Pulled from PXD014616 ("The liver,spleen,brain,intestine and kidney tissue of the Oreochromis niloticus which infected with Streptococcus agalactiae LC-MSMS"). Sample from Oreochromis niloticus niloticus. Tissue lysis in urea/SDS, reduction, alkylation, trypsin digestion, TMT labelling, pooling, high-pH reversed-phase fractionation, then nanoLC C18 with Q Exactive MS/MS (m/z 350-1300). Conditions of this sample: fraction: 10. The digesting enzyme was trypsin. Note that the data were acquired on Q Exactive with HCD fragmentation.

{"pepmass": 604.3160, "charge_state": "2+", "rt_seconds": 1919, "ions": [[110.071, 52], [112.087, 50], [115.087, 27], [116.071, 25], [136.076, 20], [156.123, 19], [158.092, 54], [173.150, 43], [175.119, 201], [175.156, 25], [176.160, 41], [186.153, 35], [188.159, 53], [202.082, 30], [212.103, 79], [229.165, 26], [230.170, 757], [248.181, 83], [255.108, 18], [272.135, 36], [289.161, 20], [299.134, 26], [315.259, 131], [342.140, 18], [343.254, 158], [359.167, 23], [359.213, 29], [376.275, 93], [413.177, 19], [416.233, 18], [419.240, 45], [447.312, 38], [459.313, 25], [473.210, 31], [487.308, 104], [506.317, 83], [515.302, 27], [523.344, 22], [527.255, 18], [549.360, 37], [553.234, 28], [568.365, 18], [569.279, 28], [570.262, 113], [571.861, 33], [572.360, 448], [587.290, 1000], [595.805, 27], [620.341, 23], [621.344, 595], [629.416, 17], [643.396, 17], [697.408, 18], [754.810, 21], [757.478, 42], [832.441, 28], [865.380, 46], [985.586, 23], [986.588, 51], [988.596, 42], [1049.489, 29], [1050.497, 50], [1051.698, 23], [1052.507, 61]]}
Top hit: [TMT6plex]-IYDPNSNR
Probability correct: 99%
Molecular formula: C49[13C]4H83N14[15N]O17 | Intensity explained: 66% | Bond coverage: 6 of 7 | Protein match: alpha-glucosidase (LOC100694894, A0A669DNW1) | Protein positions: 96-103 | Organism: Oreochromis niloticus | Order not fixed by the main ion series: P4-N5
Annotated peaks: [(112.087, "Imm-R-NH3"), (136.076, "Imm-Y"), (158.092, "y(1)-NH3"), (175.119, "y(1)"), (202.082, "int. NS"), (212.103, "int. PN"), (230.170, "cleaved tag"), (272.135, "y(2)-NH3"), (289.161, "y(2)"), (299.134, "int. PNS"), (315.259, "a(1)"), (343.254, "b(1)"), (359.167, "y(3)-NH3"), (413.177, "int. PNSN"), (473.210, "y(4)-NH3"), (506.317, "b(2)"), (569.279, "y(5)-H2O"), (570.262, "y(5)-NH3"), (587.290, "y(5)"), (595.805, "parent-NH3²⁺"), (621.344, "b(3)"), (832.441, "b(5)"), (865.380, "y(7)")]